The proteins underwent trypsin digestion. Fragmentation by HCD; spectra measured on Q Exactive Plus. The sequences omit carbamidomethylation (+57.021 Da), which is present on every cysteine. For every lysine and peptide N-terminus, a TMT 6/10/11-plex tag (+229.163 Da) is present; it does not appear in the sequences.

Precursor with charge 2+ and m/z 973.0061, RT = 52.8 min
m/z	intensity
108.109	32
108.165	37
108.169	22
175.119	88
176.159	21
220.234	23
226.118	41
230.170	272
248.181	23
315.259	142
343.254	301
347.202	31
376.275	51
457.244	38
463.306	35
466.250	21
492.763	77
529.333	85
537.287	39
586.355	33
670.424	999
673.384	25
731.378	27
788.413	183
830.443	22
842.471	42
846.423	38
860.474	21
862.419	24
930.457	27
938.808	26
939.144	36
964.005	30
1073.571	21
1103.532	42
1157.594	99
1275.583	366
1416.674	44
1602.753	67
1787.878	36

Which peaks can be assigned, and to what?
175.119: y1 | 230.170: cleaved tag | 315.259: a1 | 343.254: b1 | 347.202: y3 | 529.333: b2 | 586.355: b3 | 670.424: y6 | 673.384: b4 | 788.413: b5 | 842.471: y8 | 964.005: p-H2O++ | 1103.532: b7 | 1157.594: y10 | 1275.583: b9 | 1416.674: y13 | 1602.753: y14

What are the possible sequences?
- IWGSDWEGDPLLATR (prob. 0.99)

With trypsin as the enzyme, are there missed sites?
Zero missed sites.

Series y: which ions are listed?
y1, y3, y6, y8, y10, y13 and y14.

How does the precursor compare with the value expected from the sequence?
Against the calculated m/z of 973.0045, the error is +1.7 ppm.

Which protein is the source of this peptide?
Spore protein YkvP/CgeB glycosyl transferase-like domain-containing protein (DQK91_06600, A0A6P1ZIG8), residues 210 to 224.